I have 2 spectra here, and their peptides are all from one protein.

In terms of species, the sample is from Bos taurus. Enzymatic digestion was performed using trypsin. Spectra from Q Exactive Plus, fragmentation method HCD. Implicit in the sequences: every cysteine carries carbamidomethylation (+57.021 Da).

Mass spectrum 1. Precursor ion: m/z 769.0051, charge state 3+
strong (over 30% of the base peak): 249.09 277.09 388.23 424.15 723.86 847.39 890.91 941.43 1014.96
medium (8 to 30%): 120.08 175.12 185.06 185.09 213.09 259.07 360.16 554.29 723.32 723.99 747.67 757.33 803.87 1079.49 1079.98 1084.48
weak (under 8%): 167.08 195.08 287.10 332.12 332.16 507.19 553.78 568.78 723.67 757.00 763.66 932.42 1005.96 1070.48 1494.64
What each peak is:
  175.12 y_1+
  388.23 y_3+
  568.78 y_9++
  723.86 y_12++
  803.87 y_13++
  847.39 y_14++
  890.91 y_15++
  941.43 y_16++
  1014.96 y_17++
  1079.49 y_18++
  277.09 b_2+
  424.15 b_3+
  932.42 y_16-H2O++
  1005.96 y_17-H2O++
  1070.48 y_18-H2O++
  213.09 b_2-CH4SO+
  259.07 b_2-H2O+
  360.16 b_3-CH4SO+
  507.19 b_4-H2O+
  249.09 a_2+
  747.67 p-CH4SO+++
  120.08 F immonium
Call: M[Oxidation]EFTSSCPNVSERNFDNVR
Reliability: 99%

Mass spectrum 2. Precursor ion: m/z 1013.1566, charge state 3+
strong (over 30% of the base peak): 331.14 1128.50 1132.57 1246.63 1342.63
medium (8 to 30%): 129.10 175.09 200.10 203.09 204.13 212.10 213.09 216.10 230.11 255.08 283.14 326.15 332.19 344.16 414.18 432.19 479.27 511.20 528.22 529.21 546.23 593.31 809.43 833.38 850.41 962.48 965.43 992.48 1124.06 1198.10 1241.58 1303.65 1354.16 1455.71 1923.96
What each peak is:
  204.13 y_2+
  332.19 y_3+
  479.27 y_4+
  593.31 y_5+
  850.41 y_7+
  965.43 y_8+
  1128.50 y_9+
  1241.58 y_10+
  1342.63 y_11+
  1455.71 y_12+
  1923.96 y_16+
  962.48 y_16++
  1132.57 y_20++
  1198.10 y_21++
  1246.63 y_22++
  1303.65 y_23++
  1354.16 y_24++
  203.09 b_2+
  331.14 b_3+
  432.19 b_4+
  546.23 b_5+
  129.10 y_1-H2O+
  833.38 y_7-NH3+
  1124.06 y_20-NH3++
  414.18 b_4-H2O+
  528.22 b_5-H2O+
  529.21 b_5-NH3+
  175.09 a_2+
  200.10 int(AQ)
  212.10 int(NP)
  216.10 int(TN)
  230.11 int(QT)
  326.15 int(QTN-H2O)
  344.16 int(QTN)
Call: MAQTNPMPGSVGPWKITIYDQENFQGK
Reliability: 99%

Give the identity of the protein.
Beta-crystallin A3 (CRYBA1, P11843).

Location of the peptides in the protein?
MAQTNPMPGSVGPWKITIYDQENFQGK (18-44), MEFTSSCPNVSERNFDNVR (46-64).

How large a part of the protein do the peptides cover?
Coverage: 46 of 215 residues, 21%.